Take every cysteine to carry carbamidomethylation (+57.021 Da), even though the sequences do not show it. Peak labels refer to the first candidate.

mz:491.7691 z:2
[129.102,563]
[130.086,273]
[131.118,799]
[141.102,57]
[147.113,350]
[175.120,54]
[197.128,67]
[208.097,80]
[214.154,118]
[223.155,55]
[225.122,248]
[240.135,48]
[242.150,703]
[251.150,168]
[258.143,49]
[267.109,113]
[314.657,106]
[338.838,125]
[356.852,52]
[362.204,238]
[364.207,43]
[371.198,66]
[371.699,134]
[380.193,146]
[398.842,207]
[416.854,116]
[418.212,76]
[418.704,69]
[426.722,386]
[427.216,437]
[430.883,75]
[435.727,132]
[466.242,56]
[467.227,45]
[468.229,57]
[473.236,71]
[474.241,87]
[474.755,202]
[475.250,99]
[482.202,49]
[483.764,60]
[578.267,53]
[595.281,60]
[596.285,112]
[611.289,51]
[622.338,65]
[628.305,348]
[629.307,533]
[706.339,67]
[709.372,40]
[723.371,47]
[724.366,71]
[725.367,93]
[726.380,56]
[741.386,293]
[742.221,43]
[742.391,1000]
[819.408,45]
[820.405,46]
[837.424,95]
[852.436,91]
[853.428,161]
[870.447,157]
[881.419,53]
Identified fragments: y1-H2O 129.102, y1-NH3 130.086, y1 147.113, a2 214.154, b2-NH3 225.122, b2 242.150, y2-NH3 258.143, y5++ 314.657, y3 362.204, y6++ 371.198, internal LHE 380.193, internal LHES 467.227, y4-H2O 473.236, internal HESQ 482.202, y5 628.305, y6-H2O 723.371, y6-NH3 724.366, y6 741.386, b7-NH3 819.408, b7-NH3 13C 820.405
First choice: LQLHESQK (98%)
PTMs: none | Elemental formula: C42H71N13O14 | Explained intensity: 37% | Cleavages seen: 4 of 7 | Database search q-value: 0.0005 | Protein match: Src substrate cortactin (CTTN, Q14247) | Position in protein: 256-263 | Taxon: Homo sapiens

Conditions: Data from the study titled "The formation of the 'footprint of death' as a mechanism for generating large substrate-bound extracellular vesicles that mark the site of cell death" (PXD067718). Sample organism: Homo sapiens. Experimental condition: strain: A431; treatment: BH3-mimetic cocktail (ABT-737 plus S63845); dose: 2.5 µM ABT-737, 0.5 µM S63845. Protein digestion was performed with trypsin. The instrument was Orbitrap Eclipse, and the fragmentation method was HCD.